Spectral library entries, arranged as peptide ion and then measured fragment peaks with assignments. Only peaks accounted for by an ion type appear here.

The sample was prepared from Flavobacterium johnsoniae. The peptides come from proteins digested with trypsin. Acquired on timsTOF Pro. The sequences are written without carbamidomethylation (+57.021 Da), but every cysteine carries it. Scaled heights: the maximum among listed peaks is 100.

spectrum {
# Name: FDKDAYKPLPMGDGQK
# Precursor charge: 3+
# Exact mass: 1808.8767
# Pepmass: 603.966
# MZ,abundance,label
358.15,3.07,y7-NH3++
504.24,4.37,y5
635.29,4.96,y6
732.33,58.98,y7
740.32,22.00,b6
845.42,6.09,y8
942.47,7.76,y9
1050.57,8.04,a9
1060.54,3.53,b9-H2O
1078.55,14.15,b9
1175.61,4.34,b10
1419.70,12.56,y13
1547.78,22.89,y14
1662.82,22.13,y15
1809.89,100.00,parent
}
Estimated confidence: 99%